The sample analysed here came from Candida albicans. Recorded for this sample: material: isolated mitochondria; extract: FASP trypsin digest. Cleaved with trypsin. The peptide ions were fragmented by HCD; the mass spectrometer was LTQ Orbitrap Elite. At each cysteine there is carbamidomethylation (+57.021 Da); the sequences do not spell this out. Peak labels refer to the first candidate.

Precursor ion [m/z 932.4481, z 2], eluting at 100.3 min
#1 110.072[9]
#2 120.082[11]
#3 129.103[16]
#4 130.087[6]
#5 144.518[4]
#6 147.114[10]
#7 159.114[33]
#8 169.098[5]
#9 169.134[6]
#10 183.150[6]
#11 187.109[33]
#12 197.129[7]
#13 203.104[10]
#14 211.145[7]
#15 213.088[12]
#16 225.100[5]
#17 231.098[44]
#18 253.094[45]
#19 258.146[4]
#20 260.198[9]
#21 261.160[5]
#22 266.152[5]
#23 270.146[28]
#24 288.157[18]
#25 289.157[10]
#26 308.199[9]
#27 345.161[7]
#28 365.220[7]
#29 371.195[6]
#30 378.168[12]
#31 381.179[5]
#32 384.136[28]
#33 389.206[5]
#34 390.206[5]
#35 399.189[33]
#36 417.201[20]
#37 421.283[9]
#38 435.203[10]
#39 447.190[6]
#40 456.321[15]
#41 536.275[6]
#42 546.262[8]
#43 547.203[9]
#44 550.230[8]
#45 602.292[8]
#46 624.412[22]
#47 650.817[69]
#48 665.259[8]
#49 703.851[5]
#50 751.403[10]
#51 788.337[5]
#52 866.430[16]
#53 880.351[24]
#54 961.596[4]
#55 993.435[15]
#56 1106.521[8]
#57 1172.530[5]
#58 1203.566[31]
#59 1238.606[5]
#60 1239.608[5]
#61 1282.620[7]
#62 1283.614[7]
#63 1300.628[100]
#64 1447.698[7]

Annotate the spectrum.
120.082 [imm. F] | 129.103 [y1-H2O] | 130.087 [y1-NH3] | 147.114 [y1] | 159.114 [a2] | 169.098 [b2-H2O] | 183.150 [int. PL-CO] | 187.109 [b2] | 203.104 [int. TE-CO] | 211.145 [int. PL] | 213.088 [int. TE-H2O] | 231.098 [int. TE] | 258.146 [y2-NH3] | 270.146 [b3-H2O] | 288.157 [b3] | 308.199 [int. PPL] | 378.168 [int. TEF] | 389.206 [a4] | 399.189 [b4-H2O] | 417.201 [b4] | 421.283 [int. PPLL] | 435.203 [y3] | 546.262 [b5-H2O] | 550.230 [y4] | 602.292 [y10++] | 650.817 [y11++] | 665.259 [y5] | 880.351 [y7] | 993.435 [y8] | 1106.521 [y9] | 1203.566 [y10] | 1282.620 [y11-H2O] | 1283.614 [y11-H2O 13C] | 1300.628 [y11] | 1447.698 [y12]

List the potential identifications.
* SVTEFPPLLSQDDCQK (almost certain, 99%)
Probable second peptide in the scan: DHMYLQLSHIPAPVLK, 2+, precursor 931.51. Ions: 253.094 [b2] | 260.198 [y2] | 384.136 [b3] | 456.321 [y4] | 547.203 [b4] | 624.412 [y6] | 1238.606 [b10]